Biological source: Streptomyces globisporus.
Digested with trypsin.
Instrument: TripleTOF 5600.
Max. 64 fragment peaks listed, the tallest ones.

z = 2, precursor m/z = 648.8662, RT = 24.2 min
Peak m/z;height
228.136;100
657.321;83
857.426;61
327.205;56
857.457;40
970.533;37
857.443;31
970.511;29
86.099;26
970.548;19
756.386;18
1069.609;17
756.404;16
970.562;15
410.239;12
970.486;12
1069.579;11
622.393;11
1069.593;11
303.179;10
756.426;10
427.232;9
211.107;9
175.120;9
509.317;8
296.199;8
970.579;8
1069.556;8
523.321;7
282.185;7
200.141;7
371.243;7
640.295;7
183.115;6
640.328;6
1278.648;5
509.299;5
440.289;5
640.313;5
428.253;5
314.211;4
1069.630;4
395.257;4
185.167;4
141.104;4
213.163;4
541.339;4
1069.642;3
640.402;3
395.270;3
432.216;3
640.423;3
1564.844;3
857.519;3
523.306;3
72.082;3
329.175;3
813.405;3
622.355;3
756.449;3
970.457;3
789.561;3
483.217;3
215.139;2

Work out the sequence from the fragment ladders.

Precursor at m/z 648.8662 and 2+, hence neutral mass 1295.718 Da.

y series, C-terminal residue first, counted from water plus a proton (19.018):
y1 175.120: +156.102 = R
y2 303.179: +128.059 = Q
y3 432.216: +129.037 = E
y5 657.321: +225.105 = possibly P + Q (order not shown)
y6 756.404: +99.083 = V
y7 857.443: +101.039 = T
y8 970.533: +113.090 = L/I
y9 1069.593: +99.060 = V
From the final y ion to the full peptide (MH+): 227.13 = possibly A + R, or L/I + N, or Q + V (order not shown)

b series (read from the N-terminus; start 1.007, a proton):
b2 228.136: +227.129 = possibly A + R, or L/I + N, or Q + V (order not shown)
b3 327.205: +99.069 = V
b4 440.289: +113.084 = L/I
b5 541.339: +101.050 = T
b6 640.402: +99.063 = V

Reading, N- to C-terminus: (227.129 Da)VLTV(225.105 Da)EQR (unresolved stretches are given as masses). Leu and Ile weigh the same, so both are written L.

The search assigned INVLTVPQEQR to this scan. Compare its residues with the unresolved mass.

The gap of 227.129 is IN, calculated 227.127.
The gap of 225.105 is PQ, calculated 225.111.
Total: 1295.720 Da calculated, 1295.718 Da from the precursor.

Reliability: 0.99
Fragment matches: 175.120 (y1) | 303.179 (y2) | 432.216 (y3) | 657.321 (y5) | 329.175 (y5^2+) | 756.404 (y6) | 857.443 (y7) | 970.533 (y8) | 1069.593 (y9) | 228.136 (b2) | 327.205 (b3) | 440.289 (b4) | 541.339 (b5) | 640.402 (b6) | 640.313 (y5-NH3) | 211.107 (b2-NH3) | 523.321 (b5-H2O) | 622.393 (b6-H2O) | 200.141 (a2) | 185.167 (int(VL-CO)) | 213.163 (int(VL)) | 215.139 (int(LT)) | 296.199 (int(VLT-H2O)) | 314.211 (int(VLT)) | 428.253 (int(NVLT)) | 72.082 (imm(V)) | 86.099 (imm(L/I))